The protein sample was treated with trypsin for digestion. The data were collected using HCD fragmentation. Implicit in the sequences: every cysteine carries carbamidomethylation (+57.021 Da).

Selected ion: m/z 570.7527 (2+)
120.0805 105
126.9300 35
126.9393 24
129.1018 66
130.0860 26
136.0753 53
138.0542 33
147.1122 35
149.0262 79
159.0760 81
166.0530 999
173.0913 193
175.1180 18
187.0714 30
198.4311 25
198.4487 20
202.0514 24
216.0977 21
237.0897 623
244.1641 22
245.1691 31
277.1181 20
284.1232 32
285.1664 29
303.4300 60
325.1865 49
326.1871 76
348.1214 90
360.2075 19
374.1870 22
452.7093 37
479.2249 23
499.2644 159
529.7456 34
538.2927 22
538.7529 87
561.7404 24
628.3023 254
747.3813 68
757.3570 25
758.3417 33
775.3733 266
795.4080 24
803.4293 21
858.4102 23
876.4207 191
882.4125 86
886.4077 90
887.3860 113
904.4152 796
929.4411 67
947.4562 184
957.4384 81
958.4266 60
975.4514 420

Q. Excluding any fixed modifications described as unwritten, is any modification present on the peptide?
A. Yes, this peptide carries oxidation on M9.

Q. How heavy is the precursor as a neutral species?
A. It is 1139.491 Da, since (m/z − 1.00728) × 2 gives that value.

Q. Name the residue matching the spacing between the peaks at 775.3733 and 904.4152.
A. Delta = 129.0419; match: glutamate (E) (residue mass 129.0426).

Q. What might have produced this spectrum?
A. QRVDEFEAM(+15.99) - very high, 99%

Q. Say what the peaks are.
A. y1 166.0530, b7 904.4152, y2 237.0897, b8 975.4514, b6 775.3733, b5 628.3023, y2-CH4SO 173.0913, a7 876.4207, a8 947.4562, b4 499.2644, b7-NH3 887.3860, imm. F 120.0805, y3-H2O 348.1214, b7-H2O 886.4077, precursor-CH4SO²⁺ 538.7529, b8-H2O 957.4384, a6 747.3813, b8-NH3 958.4266, b7²⁺ 452.7093, b6-NH3 758.3417, b2 285.1664, b6-H2O 757.3570, b8-H2O²⁺ 479.2249, int. EF 277.1181

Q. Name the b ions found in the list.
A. b2, b4, b5, b6, b7 and b8.

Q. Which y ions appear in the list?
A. y1 and y2.